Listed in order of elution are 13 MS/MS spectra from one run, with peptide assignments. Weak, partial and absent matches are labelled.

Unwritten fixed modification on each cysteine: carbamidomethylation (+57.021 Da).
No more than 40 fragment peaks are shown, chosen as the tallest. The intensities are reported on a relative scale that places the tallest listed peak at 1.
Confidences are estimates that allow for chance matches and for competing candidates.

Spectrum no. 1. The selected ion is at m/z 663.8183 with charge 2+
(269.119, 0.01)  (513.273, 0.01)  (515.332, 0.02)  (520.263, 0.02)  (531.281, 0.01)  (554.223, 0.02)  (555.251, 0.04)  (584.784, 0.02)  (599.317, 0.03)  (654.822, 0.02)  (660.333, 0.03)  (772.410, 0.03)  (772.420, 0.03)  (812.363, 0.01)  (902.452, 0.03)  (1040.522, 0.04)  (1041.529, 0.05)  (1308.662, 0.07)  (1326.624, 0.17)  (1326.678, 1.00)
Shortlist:
1. SAEHQ[+0.9840]IEEVGAR (90%)
Monoisotopic mass: 1325.6212 Da | Matched intensity: 17% | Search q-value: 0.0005
Peaks accounted for:
520.263: y9^2+
554.223: b5
584.784: y10^2+
660.333: y6
902.452: y8
1326.624: p

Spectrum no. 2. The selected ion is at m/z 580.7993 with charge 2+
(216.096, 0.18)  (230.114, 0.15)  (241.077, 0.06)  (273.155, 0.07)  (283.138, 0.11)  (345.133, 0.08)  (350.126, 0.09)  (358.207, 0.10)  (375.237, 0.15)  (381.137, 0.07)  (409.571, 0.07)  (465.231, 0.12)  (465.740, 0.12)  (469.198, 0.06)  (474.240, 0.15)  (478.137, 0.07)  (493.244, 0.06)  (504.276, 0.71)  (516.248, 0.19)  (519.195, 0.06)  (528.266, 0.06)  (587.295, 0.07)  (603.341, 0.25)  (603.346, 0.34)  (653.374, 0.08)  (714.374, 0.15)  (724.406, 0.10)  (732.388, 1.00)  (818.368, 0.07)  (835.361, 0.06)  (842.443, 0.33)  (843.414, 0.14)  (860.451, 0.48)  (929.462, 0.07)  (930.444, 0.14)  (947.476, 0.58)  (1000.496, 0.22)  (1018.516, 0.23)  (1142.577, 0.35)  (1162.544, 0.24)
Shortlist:
1. AAASQEVELSR (99%)
Monoisotopic mass: 1159.5833 Da | Matched intensity: 70% | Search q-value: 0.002 | Specificity: one end was not made by the enzyme
Peaks accounted for:
216.096: int. SQ
230.114: int. AAS
283.138: b4-H2O
358.207: y3-NH3
375.237: y3
465.231: y8-H2O^2+
474.240: y8^2+
504.276: y4
603.346: y5
714.374: y6-H2O
732.388: y6
842.443: y7-H2O
843.414: y7-NH3
860.451: y7
929.462: y8-H2O
930.444: y8-NH3
947.476: y8
1000.496: y9-H2O
1018.516: y9

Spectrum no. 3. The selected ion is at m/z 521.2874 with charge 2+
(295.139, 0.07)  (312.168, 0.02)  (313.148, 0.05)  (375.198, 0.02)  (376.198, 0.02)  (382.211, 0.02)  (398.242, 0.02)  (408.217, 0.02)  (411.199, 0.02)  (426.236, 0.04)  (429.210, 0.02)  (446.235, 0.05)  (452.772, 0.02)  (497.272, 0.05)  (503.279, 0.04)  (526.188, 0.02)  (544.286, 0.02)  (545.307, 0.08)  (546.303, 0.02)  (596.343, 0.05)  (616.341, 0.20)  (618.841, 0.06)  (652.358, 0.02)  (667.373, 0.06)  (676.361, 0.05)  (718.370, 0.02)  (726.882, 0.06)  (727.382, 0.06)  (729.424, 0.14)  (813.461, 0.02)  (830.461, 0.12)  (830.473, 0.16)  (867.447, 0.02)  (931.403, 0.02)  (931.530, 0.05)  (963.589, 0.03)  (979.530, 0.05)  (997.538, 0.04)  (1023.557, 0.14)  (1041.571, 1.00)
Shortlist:
1. QT[-18.0106]TIAVAAER (80%)
Peaks accounted for:
295.139: b3-H2O
313.148: b3
375.198: y3
398.242: a4
408.217: b4-H2O
426.236: b4
429.210: y4-NH3
446.235: y4
497.272: b5
545.307: y5
596.343: b6
616.341: y6
667.373: b7
729.424: y7
813.461: y8-NH3
830.473: y8
867.447: b9
1041.571: p

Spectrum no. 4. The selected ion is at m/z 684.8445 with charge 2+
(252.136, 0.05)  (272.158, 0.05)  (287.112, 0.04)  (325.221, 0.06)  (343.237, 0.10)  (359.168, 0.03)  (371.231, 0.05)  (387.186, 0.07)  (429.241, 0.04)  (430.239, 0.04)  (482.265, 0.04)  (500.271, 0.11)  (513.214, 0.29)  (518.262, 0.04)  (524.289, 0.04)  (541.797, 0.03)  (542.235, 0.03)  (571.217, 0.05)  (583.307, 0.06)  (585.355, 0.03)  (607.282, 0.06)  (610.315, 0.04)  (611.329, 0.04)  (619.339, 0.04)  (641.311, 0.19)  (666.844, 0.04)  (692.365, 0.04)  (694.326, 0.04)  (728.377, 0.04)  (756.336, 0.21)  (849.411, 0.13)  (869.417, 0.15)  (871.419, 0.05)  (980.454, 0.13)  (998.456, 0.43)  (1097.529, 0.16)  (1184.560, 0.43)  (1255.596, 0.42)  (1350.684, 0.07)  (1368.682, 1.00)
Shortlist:
1. IASVELDKPEHM (99%)
Monoisotopic mass: 1367.6755 Da | Matched intensity: 78% | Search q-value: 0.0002 | Specificity: one end was not made by the enzyme
Peaks accounted for:
272.158: b3
287.112: y2
371.231: b4
387.186: int. ASVE
482.265: b5-H2O
500.271: b5
513.214: y4
541.797: b10^2+
610.315: b11^2+
641.311: y5
728.377: b7
756.336: y6
869.417: y7
980.454: y8-H2O
998.456: y8
1097.529: y9
1184.560: y10
1255.596: y11
1368.682: p

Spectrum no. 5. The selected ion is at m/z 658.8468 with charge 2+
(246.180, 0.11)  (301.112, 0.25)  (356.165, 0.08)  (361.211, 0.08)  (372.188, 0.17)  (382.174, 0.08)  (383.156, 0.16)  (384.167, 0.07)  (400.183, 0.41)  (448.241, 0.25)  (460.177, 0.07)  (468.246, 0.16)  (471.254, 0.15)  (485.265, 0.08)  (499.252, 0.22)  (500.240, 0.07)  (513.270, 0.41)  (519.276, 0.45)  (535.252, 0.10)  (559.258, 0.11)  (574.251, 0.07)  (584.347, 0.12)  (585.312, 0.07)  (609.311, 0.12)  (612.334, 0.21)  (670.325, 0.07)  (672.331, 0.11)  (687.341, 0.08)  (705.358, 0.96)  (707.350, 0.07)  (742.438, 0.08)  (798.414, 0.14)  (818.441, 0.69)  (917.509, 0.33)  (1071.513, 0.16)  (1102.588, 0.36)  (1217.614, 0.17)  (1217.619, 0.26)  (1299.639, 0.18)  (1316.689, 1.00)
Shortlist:
1. VN[+0.9840]GQVIWASDVK (99%)
Monoisotopic mass: 1315.6772 Da | Matched intensity: 75%
Peaks accounted for:
246.180: y2
301.112: int. N[+0.9840]GQ
361.211: y3
372.188: a4
382.174: b4-H2O
383.156: b4-NH3
400.183: b4
448.241: y4
471.254: a5
499.252: b5
519.276: y5
609.311: y11^2+
612.334: b6
687.341: y6-H2O
705.358: y6
798.414: b7
818.441: y7
917.509: y8
1071.513: b10
1102.588: y10
1217.614: y11
1316.689: p

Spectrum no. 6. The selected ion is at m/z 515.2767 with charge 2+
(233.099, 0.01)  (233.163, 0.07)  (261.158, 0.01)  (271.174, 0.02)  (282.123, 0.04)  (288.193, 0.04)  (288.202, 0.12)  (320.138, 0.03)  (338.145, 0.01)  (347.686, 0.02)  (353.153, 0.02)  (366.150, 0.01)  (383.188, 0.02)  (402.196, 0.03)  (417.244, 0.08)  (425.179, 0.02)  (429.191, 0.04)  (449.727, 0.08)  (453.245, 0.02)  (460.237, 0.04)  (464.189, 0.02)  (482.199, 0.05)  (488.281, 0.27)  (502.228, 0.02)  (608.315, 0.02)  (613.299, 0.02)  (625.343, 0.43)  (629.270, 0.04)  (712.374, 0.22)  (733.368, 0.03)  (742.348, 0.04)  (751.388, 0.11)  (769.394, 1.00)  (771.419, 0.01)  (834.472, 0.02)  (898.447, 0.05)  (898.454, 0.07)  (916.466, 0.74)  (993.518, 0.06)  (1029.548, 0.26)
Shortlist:
1. IFGSHAELR (99%)
Monoisotopic mass: 1028.5403 Da | Matched intensity: 86% | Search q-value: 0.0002 | Specificity: one end was not made by the enzyme
Peaks accounted for:
233.163: a2
261.158: b2
271.174: y2-NH3
288.202: y2
338.145: int. HAE
347.686: y6-H2O^2+
353.153: int. GSHA
417.244: y3
425.179: int. SHAE
449.727: y8-H2O^2+
488.281: y4
608.315: y5-NH3
613.299: b6
625.343: y5
712.374: y6
742.348: b7
751.388: y7-H2O
769.394: y7
898.454: y8-H2O
916.466: y8
1029.548: p

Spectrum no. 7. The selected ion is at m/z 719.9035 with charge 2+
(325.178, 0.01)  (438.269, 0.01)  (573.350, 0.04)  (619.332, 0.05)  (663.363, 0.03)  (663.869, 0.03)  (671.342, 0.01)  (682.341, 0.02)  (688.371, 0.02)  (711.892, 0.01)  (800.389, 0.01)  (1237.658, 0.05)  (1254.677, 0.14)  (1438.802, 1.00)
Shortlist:
1. IAPINIEDELRR (90%)
Monoisotopic mass: 1437.7940 Da | Matched intensity: 98% | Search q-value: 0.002 | Specificity: one end was not made by the enzyme
Peaks accounted for:
438.269: int. PINI
573.350: y4
619.332: y10-NH3^2+
663.363: y11^2+
663.869: y11^2+ isotope
671.342: y5-NH3
682.341: int. PINIED
688.371: y5
800.389: y6-NH3
1237.658: y10-NH3
1254.677: y10
1438.802: p

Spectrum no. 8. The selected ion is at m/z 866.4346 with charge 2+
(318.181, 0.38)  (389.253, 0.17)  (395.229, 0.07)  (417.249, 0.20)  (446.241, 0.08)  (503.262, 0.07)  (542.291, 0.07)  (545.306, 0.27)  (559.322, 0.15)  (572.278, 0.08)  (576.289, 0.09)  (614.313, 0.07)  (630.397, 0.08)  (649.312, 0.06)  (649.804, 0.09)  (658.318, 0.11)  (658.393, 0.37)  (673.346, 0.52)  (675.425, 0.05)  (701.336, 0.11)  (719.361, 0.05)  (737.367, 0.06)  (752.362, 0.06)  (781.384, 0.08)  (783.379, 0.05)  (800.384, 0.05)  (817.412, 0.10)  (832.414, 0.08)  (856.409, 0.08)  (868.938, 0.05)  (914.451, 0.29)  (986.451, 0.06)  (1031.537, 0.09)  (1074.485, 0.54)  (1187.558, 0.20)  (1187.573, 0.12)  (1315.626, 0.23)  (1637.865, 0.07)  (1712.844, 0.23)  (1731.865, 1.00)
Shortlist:
1. VAFVQLCGTT[-18.0106]PCQLR (45%)
2. VAFVQLCGT[-18.0106]TPCQLR (40%)
Peaks accounted for (top candidate):
318.181: b3
389.253: a4
417.249: b4
446.241: int. AFVQ
545.306: b5
576.289: y4
630.397: a6
649.312: y11-H2O^2+
649.804: y11-NH3^2+
658.318: y11^2+
658.393: b6
673.346: y5
781.384: y13^2+
914.451: y8
1074.485: y9
1187.573: y10
1315.626: y11
1731.865: p

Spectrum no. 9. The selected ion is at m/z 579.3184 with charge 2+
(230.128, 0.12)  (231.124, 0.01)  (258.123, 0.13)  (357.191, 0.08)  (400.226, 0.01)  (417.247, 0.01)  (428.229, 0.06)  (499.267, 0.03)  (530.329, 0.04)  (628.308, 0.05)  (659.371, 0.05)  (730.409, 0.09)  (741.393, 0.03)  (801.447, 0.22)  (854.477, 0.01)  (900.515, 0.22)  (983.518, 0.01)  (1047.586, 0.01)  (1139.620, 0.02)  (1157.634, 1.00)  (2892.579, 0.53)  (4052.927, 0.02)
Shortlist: unidentified

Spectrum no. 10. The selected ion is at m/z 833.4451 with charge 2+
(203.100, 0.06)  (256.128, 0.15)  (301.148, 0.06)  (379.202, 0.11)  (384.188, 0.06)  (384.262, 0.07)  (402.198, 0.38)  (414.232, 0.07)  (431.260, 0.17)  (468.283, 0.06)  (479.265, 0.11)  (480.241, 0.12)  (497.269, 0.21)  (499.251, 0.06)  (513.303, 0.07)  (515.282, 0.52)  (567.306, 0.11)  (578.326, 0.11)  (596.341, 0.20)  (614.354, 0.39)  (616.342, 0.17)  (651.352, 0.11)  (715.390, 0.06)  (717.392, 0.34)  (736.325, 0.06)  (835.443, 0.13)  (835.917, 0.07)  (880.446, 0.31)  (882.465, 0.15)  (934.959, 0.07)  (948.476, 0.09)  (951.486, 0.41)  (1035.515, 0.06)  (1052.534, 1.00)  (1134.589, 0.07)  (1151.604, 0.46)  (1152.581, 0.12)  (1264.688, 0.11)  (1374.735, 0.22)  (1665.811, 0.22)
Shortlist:
1. TTAQLVTAYTNANLGK (99%)
Monoisotopic mass: 1664.8733 Da | Matched intensity: 77% | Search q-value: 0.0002 | Specificity: one end was not made by the enzyme
Peaks accounted for:
203.100: b2
256.128: b3-H2O
301.148: int. TAQ
384.188: b4-H2O
402.198: b4
414.232: y4-NH3
431.260: y4
497.269: b5-H2O
515.282: b5
567.306: y11-H2O^2+
596.341: b6-H2O
614.354: b6
616.342: y6
715.390: b7
717.392: y7
880.446: y8
951.486: y9
1035.515: y10-NH3
1052.534: y10
1134.589: y11-NH3
1151.604: y11
1264.688: y12
1374.735: y13-H2O

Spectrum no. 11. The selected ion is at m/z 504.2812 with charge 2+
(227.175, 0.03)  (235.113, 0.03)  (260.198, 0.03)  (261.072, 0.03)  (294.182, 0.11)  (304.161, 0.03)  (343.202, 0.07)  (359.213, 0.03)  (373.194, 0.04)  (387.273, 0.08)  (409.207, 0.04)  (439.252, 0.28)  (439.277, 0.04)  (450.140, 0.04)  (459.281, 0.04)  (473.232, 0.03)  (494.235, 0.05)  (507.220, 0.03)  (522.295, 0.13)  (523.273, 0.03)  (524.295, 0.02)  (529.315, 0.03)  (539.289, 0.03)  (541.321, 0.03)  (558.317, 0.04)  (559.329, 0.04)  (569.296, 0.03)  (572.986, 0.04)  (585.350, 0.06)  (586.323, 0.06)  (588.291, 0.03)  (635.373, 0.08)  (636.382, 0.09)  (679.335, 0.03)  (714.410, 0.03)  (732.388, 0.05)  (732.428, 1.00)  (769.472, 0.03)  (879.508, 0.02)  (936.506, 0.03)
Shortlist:
1. AGFPLIDFK (99%)
Monoisotopic mass: 1006.5488 Da | Matched intensity: 63% | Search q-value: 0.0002 | Specificity: one end was not made by the enzyme
Peaks accounted for:
227.175: int. LI
294.182: y2
373.194: b4
409.207: y3
439.252: int. PLID
522.295: y4
586.323: int. PLIDF
635.373: y5
714.410: y6-H2O
732.428: y6
879.508: y7
936.506: y8

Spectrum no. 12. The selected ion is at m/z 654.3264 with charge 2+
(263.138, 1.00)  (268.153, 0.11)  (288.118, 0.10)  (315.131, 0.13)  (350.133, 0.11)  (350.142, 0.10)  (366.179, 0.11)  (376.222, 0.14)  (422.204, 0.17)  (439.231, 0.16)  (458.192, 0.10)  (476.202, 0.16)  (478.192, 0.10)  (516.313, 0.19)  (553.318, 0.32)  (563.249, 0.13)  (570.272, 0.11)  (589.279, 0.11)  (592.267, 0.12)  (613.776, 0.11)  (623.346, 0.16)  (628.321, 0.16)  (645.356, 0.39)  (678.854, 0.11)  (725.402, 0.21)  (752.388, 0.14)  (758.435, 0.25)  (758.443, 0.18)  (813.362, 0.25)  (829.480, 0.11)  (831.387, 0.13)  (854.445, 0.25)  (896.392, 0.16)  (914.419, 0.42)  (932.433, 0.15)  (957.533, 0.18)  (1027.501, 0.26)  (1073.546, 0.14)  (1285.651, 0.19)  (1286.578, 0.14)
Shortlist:
1. SFDQ[+0.9840]ALEEVLR (70%)
2. SFDQALEEVLR picked at isotope +1 (25%)
Peaks accounted for (top candidate):
350.133: b3
516.313: y4
628.321: y5-NH3
645.356: y5
758.443: y6
829.480: y7
1073.546: y9

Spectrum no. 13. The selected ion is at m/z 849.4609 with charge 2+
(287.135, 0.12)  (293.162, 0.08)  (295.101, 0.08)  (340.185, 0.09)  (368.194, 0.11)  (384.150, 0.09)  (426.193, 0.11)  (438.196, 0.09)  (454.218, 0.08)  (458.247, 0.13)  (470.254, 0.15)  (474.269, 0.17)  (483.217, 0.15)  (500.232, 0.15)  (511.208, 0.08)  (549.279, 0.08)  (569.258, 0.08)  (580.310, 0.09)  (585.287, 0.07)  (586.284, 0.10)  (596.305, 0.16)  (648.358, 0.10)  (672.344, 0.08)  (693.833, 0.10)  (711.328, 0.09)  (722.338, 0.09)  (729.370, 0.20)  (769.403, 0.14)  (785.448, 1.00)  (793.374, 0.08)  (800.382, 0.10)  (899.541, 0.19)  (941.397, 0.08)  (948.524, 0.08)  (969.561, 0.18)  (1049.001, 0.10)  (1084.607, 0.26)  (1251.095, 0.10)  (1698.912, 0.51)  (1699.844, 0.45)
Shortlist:
1. GSAAVDLN[+0.9840]AIPTIALDR (90%)
Monoisotopic mass: 1696.8996 Da | Matched intensity: 39% | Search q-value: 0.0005
Peaks accounted for:
287.135: b4
368.194: b5-H2O
474.269: y4
483.217: b6-H2O
596.305: b7-H2O
648.358: y12-NH3^2+
711.328: b8-H2O
785.448: y7
800.382: b9
969.561: y9
1084.607: y10

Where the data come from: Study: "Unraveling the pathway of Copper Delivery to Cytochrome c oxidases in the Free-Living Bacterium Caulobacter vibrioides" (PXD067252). The sample originates from Caulobacter vibrioides NA1000. The sample: strain: NA1000; material: whole cells. The peptides result from digestion with trypsin. The spectra were recorded on timsTOF Pro.